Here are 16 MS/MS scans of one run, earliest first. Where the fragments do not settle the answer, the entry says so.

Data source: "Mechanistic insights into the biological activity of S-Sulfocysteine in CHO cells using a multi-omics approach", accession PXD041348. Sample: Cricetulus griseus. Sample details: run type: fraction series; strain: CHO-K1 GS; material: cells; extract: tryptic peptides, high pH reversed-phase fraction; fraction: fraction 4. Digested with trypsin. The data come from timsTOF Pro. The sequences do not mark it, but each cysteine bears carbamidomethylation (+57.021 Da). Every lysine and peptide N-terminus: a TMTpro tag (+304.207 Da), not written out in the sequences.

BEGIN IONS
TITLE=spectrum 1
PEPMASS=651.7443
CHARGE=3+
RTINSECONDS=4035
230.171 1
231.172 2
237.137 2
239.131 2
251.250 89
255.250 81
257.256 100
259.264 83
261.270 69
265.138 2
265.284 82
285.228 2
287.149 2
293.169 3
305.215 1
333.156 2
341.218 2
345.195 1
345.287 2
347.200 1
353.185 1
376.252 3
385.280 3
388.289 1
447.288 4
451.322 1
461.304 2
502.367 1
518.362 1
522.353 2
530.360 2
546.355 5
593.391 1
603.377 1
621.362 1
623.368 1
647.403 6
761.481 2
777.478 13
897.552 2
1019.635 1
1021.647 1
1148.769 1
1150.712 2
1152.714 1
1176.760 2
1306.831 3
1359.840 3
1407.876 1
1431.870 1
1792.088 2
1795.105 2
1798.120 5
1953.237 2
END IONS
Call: AAVTPKPSAAK
Certainty: 90%
PTMs: only the fixed ones; Error: -6.6 ppm; Intensity explained: 8%
Assigned peaks: 777.478 (y5), 647.403 (b4), 546.355 (b3), 447.288 (b2), 376.252 (b1), 1306.831 (y7), 1176.760 (b6), 1953.237 (parent), 522.353 (y2), 518.362 (a3), 1431.870 (b9), 305.215 (cleaved tag), 451.322 (y1), 593.391 (y3), 1148.769 (a6), 1407.876 (y8)

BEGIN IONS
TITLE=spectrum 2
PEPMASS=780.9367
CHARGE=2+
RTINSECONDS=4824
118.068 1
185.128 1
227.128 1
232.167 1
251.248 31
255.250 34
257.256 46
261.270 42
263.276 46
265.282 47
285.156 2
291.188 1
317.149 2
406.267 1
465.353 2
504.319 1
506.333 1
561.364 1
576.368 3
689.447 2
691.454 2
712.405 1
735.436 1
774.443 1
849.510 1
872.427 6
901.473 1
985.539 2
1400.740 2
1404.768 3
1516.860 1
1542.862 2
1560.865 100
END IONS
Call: TVALCTCK
Certainty: 90%
PTMs: only the fixed ones; Error: -4.6 ppm; Intensity explained: 29%
Assigned peaks: 1560.865 (parent), 872.427 (y4), 576.368 (b3), 689.447 (b4), 406.267 (b1), 712.405 (y3)

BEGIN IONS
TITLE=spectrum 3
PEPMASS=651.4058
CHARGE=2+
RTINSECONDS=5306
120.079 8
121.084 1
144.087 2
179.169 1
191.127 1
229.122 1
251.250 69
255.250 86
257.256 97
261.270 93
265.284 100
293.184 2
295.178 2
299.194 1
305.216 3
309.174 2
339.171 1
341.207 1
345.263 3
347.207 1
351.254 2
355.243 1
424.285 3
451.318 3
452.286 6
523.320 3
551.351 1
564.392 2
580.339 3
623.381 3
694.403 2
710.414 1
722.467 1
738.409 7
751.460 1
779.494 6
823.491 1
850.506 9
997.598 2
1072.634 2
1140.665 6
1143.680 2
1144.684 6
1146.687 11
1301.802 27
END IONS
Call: FAGASIK
Certainty: 90%
PTMs: only the fixed ones; Error: -2.3 ppm; Intensity explained: 12%
Assigned peaks: 1301.802 (parent), 120.079 (F immonium), 738.409 (b5), 452.286 (b1), 779.494 (y5), 451.318 (y1), 580.339 (b3), 424.285 (a1), 523.320 (b2), 305.216 (cleaved tag), 710.414 (a5), 722.467 (y4), 121.084 (F immonium isotope)

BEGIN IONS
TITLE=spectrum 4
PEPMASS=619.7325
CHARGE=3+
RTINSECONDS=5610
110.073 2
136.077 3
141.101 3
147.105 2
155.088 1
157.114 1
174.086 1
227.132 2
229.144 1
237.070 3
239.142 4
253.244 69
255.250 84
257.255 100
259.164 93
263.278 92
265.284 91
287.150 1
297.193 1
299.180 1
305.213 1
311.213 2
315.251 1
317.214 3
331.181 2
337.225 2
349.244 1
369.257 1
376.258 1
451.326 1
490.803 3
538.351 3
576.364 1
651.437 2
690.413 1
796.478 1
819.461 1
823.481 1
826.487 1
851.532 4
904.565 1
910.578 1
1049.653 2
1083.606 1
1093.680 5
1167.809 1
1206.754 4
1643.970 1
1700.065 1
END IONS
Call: KNELLLSK
Certainty: 90%
PTMs: only the fixed ones; Error: -8.6 ppm; Intensity explained: 4%; Organism: Cricetulus griseus
Assigned peaks: 1093.680 (b4), 1206.754 (b5), 538.351 (y2), 490.803 (b3^2), 317.214 (y3-H2O^2), 651.437 (y3), 369.257 (b1^2), 305.213 (cleaved tag), 451.326 (y1)

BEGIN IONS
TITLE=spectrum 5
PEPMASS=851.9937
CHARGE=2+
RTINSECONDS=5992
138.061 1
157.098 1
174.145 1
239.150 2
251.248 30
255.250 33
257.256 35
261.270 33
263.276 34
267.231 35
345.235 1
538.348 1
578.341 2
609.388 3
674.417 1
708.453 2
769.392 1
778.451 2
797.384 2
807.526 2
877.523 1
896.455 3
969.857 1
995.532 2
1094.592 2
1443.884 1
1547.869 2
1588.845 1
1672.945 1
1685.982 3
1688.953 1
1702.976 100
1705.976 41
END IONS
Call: GFCQVVVASK
Certainty: 90%
PTMs: only the fixed ones; Error: -0.3 ppm; Intensity explained: 31%
Assigned peaks: 1702.976 (parent), 609.388 (y3), 896.455 (b5), 995.532 (b6), 807.526 (y5), 1094.592 (b7), 708.453 (y4), 797.384 (b4), 769.392 (a4), 538.348 (y2)

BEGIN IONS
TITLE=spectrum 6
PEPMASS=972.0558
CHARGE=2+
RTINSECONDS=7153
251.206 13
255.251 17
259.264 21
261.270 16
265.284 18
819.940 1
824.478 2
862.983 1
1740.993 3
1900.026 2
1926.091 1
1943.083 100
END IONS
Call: SIFATPASDLANK
Certainty: 60%
Assigned peaks: 824.478 (b5)

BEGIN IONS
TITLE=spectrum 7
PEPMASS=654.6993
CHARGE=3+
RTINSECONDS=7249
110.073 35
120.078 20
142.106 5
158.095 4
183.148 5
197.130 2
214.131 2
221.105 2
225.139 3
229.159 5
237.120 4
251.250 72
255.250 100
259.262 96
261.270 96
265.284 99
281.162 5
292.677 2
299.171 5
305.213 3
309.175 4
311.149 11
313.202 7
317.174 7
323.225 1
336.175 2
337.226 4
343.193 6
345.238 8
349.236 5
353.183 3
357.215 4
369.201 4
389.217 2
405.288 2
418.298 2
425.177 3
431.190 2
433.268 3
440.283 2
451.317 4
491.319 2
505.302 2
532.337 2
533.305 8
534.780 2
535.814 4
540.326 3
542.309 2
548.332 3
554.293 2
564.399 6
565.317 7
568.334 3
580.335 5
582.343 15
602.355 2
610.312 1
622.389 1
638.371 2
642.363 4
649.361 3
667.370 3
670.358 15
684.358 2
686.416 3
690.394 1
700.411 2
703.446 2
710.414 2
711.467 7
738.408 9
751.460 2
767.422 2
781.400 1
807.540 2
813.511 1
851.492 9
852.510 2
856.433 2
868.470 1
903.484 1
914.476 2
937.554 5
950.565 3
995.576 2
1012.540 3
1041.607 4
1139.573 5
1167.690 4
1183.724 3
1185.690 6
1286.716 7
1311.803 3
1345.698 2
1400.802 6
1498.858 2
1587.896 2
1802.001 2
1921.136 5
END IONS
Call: QFSALVPAFDPRPGR
Certainty: 90%
PTMs: only the fixed ones; Error: -2.4 ppm; Intensity explained: 10%
Assigned peaks: 120.078 (F immonium), 582.343 (y5), 851.492 (b5), 738.408 (b4), 565.317 (y5-NH3), 580.335 (b2), 158.095 (y1-NH3), 1012.540 (y9), 950.565 (b6), 305.213 (cleaved tag), 433.268 (b1), 667.370 (b3), 649.361 (b3-H2O), 214.131 (y2-H2O), 710.414 (a4)

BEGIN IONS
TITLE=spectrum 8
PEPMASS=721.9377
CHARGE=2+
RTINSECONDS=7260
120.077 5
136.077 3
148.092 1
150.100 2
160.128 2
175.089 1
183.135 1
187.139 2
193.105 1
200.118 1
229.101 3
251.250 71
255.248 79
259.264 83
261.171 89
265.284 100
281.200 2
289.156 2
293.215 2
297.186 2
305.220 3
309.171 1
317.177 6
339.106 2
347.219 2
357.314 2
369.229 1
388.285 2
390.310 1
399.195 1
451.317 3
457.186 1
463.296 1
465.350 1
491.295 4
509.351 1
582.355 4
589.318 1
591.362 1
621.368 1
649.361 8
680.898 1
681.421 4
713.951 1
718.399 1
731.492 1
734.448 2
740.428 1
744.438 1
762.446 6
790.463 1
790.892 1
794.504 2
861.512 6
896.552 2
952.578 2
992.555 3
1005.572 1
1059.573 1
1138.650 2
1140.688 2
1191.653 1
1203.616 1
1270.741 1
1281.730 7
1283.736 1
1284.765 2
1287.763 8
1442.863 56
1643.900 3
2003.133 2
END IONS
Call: WGTLVMK
Certainty: 90%
PTMs: only the fixed ones; Error: -0.3 ppm; Intensity explained: 16%
Assigned peaks: 1442.863 (parent), 649.361 (b3), 762.446 (b4), 861.512 (b5), 491.295 (b1), 681.421 (y3), 582.355 (y2), 451.317 (y1), 992.555 (b6), 794.504 (y4), 734.448 (a4), 952.578 (y6), 463.296 (a1), 744.438 (b4-H2O), 621.368 (a3)

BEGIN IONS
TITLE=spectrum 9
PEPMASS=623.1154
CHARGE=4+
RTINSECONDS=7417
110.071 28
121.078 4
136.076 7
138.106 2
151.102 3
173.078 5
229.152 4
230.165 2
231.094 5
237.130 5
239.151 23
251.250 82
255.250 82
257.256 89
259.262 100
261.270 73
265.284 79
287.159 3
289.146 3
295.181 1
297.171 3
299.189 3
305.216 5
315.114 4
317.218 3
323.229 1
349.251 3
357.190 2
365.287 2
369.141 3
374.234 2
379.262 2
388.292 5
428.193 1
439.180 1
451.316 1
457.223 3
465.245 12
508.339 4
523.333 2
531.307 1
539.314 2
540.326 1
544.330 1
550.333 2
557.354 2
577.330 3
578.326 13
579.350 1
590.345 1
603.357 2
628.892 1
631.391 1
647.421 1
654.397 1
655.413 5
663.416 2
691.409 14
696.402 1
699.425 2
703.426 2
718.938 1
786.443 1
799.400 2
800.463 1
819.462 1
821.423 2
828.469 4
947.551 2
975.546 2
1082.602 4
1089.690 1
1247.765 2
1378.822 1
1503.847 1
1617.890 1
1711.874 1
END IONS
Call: CILHFKPCGLFGK
Certainty: 90%
PTMs: only the fixed ones; Error: +2.3 ppm; Intensity explained: 13%; Organism: Cricetulus griseus
Assigned peaks: 110.071 (H immonium), 691.409 (b3), 578.326 (b2), 465.245 (b1), 305.216 (cleaved tag), 655.413 (y3), 1082.602 (y7), 828.469 (b4), 508.339 (y2), 550.333 (a2), 663.416 (a3), 975.546 (b5), 451.316 (y1)

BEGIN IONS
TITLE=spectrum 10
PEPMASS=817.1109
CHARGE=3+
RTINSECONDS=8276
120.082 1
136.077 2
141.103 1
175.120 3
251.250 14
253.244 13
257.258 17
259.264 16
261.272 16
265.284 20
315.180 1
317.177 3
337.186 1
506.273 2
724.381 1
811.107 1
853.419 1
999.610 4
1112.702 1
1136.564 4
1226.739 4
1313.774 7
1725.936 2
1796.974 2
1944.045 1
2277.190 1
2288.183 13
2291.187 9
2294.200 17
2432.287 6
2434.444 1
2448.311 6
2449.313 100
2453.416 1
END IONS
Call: KFDLNSPWEAFPAYR
Certainty: 90%
PTMs: only the fixed ones; Error: +0.9 ppm; Intensity explained: 47%; Organism: Cricetulus griseus
Assigned peaks: 2449.313 (parent), 1313.774 (b6), 1226.739 (b5), 999.610 (b3), 1136.564 (y9), 175.120 (y1), 1796.974 (b10), 1725.936 (b9), 136.077 (Y immonium), 506.273 (y4), 724.381 (y6), 120.082 (F immonium), 853.419 (y7), 811.107 (parent-H2O^3), 1944.045 (b11), 1112.702 (b4)

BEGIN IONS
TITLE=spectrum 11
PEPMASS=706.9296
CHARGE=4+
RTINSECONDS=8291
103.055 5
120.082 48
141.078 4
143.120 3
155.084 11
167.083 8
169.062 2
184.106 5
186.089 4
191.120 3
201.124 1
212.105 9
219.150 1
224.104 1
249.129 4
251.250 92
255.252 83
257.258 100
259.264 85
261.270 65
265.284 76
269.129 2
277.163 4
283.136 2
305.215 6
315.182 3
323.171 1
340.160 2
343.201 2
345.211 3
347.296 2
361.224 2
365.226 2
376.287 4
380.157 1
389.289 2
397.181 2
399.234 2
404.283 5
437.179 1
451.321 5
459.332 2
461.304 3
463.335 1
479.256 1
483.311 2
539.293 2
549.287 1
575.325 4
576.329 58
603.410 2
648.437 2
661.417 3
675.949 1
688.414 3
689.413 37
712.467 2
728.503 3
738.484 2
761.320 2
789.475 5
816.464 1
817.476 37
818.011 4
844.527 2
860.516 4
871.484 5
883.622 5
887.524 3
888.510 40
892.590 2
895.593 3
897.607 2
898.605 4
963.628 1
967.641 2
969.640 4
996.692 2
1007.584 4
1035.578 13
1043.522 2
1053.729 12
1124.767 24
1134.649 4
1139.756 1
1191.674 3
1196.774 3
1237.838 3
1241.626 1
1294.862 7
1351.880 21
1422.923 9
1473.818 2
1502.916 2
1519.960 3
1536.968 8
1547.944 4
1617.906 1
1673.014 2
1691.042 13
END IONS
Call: VGDLQAFVGPNAGGIAGLKK
Certainty: 99%
PTMs: only the fixed ones; Error: +3.6 ppm; Intensity explained: 38%
Assigned peaks: 576.329 (b3), 120.082 (F immonium), 888.510 (b6), 817.476 (b5), 689.413 (b4), 1124.767 (y5), 1351.880 (y8), 1035.578 (b7), 1691.042 (y12), 1053.729 (y4), 1422.923 (y9), 1536.968 (y10), 1294.862 (y7), 305.215 (cleaved tag), 883.622 (y2), 451.321 (y1), 404.283 (b1), 789.475 (a5), 871.484 (b6-NH3), 860.516 (a6), 376.287 (a1), 1134.649 (b8), 186.089 (int. AGG), 1007.584 (a7), 1237.838 (y6), 461.304 (b2), 661.417 (a4), 1519.960 (y10-NH3), 1191.674 (b9), 996.692 (y3), 603.410 (int. GLK), 340.160 (int. GPNA), 1473.818 (b12), 397.181 (int. PNAGG)

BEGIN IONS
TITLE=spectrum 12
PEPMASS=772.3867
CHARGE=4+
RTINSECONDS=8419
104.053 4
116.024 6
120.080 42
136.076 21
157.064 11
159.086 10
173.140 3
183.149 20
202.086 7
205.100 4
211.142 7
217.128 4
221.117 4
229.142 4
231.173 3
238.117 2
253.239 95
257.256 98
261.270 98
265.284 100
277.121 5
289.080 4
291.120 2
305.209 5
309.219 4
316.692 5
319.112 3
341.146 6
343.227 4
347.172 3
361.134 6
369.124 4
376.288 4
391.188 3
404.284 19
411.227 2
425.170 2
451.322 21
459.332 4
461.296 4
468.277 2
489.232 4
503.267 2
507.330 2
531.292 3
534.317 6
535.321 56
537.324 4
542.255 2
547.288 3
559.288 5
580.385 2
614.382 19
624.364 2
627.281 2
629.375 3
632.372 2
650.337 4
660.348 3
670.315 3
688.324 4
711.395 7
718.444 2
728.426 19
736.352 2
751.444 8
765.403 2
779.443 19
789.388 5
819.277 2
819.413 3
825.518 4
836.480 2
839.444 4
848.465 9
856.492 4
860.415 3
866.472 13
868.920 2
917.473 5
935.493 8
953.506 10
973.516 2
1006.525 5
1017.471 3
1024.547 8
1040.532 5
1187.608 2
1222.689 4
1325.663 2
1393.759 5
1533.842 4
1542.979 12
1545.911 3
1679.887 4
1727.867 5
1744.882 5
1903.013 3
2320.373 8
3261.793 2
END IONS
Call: VMPFSSACGTPLSNFESNQNYK
Certainty: 99%
PTMs: only the fixed ones; Error: +1.4 ppm; Intensity explained: 32%; Organism: Cricetulus griseus
Assigned peaks: 535.321 (b2), 120.080 (F immonium), 451.322 (y1), 136.076 (Y immonium), 614.382 (y2), 404.284 (b1), 728.426 (y3), 779.443 (b4), 866.472 (b5), 953.506 (b6), 848.465 (b5-H2O), 1024.547 (b7), 935.493 (b6-H2O), 751.444 (a4), 711.395 (y3-NH3), 1040.532 (y6-NH3), 1727.867 (y12-NH3), 1006.525 (b7-H2O), 1744.882 (y12), 559.288 (int. PLSNF), 376.288 (a1), 856.492 (y4), 839.444 (y4-NH3), 104.053 (M immonium), 632.372 (b3), 507.330 (a2)

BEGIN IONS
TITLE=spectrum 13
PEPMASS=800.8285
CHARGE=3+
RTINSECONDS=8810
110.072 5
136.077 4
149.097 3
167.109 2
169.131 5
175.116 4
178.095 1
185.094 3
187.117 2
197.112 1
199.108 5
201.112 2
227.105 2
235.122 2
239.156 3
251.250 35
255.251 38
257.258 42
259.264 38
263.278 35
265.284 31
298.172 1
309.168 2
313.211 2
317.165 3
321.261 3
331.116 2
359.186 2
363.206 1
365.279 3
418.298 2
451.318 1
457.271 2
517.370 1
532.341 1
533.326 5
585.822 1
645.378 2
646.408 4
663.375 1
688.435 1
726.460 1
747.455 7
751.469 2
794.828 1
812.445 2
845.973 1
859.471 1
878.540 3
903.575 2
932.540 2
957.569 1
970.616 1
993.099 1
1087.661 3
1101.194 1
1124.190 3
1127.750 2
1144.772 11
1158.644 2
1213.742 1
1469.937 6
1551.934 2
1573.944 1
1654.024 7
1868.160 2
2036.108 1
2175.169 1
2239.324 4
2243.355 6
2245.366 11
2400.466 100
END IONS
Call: LDLTPSPEVPLTILKR
Certainty: 90%
PTMs: only the fixed ones; Error: -0.5 ppm; Intensity explained: 31%; Organism: Cricetulus griseus
Assigned peaks: 2400.466 (parent), 1144.772 (y7), 747.455 (b4), 1654.024 (y12), 1469.937 (y10), 533.326 (b2), 175.116 (y1), 646.408 (b3), 1868.160 (y14), 418.298 (b1), 1127.750 (y7-NH3), 726.460 (y10-H2O^2), 794.828 (parent-H2O^3)

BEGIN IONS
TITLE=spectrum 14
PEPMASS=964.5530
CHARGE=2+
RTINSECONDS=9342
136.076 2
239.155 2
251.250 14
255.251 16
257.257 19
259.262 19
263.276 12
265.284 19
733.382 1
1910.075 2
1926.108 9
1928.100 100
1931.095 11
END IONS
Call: ELSSFYFSIVK
Certainty: 60%
Assigned peaks: 1928.100 (parent), 136.076 (Y immonium)

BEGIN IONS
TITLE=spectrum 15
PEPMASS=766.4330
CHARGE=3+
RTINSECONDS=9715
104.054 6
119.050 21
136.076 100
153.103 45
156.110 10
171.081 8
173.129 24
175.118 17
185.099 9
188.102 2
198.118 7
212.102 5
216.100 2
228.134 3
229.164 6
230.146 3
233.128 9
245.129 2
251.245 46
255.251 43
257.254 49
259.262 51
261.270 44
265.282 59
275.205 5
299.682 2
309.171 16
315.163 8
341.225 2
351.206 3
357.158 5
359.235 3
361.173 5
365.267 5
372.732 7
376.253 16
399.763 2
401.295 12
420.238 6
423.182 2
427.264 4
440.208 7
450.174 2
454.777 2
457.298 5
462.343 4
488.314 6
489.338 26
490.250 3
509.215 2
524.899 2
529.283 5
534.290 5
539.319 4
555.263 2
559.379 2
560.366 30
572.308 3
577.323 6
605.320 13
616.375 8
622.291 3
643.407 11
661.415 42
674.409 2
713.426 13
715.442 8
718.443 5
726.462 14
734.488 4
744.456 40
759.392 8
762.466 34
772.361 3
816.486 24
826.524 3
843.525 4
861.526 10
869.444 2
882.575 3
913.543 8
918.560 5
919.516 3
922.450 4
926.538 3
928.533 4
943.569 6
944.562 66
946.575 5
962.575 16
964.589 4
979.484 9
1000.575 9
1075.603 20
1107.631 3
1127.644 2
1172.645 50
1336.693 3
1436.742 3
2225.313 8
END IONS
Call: AIATTVTYPMQTVQSILR
Certainty: 99%
PTMs: only the fixed ones; Error: -0.6 ppm; Intensity explained: 46%; Organism: Cricetulus griseus
Assigned peaks: 136.076 (Y immonium), 944.562 (y8), 1172.645 (y10), 661.415 (b4), 744.456 (b5-H2O), 762.466 (b5), 560.366 (b3), 489.338 (b2), 816.486 (y7), 1075.603 (y9), 175.118 (y1), 376.253 (b1), 962.575 (b7), 401.295 (y3), 643.407 (b4-H2O), 861.526 (b6), 616.375 (y5), 715.442 (y6), 759.392 (y13-H2O^2), 315.163 (int. VQS), 104.054 (M immonium), 488.314 (y4), 357.158 (int. PMQ), 529.283 (y9-H2O^2), 843.525 (b6-H2O), 228.134 (int. VQ), 1107.631 (b8-H2O), 1436.742 (y12), 926.538 (y8-H2O), 869.444 (y15^2), 299.682 (y5-H2O^2)

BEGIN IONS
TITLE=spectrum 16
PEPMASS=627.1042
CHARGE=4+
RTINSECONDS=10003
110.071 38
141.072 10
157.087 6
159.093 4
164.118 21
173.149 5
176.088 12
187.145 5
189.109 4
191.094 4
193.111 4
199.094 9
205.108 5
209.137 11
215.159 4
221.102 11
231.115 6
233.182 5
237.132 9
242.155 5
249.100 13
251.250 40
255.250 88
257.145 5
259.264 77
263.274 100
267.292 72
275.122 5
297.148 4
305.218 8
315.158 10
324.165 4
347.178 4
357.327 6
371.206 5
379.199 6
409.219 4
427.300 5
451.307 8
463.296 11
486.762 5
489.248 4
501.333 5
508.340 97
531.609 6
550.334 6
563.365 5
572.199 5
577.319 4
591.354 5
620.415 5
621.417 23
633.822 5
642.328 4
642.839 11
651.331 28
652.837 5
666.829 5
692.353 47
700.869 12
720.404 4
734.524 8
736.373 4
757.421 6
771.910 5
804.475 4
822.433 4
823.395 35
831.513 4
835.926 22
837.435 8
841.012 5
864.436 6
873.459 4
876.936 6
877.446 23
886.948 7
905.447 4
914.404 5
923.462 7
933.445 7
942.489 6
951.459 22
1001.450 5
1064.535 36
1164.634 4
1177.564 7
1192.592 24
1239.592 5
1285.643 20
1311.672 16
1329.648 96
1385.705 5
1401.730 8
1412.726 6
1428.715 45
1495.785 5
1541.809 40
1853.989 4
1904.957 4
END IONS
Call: GTNDMQLQHVIETLIGK
Certainty: 99%
PTMs: only the fixed ones; Error: -1.6 ppm; Intensity explained: 38%; Organism: Cricetulus griseus
Assigned peaks: 508.340 (y2), 1329.648 (b9), 692.353 (b4), 1428.715 (b10), 1541.809 (b11), 110.071 (H immonium), 1064.535 (b7), 823.395 (b5), 1192.592 (b8), 877.446 (b13-H2O^2), 621.417 (y3), 951.459 (b6), 835.926 (b12^2), 933.445 (b6-H2O), 577.319 (b3)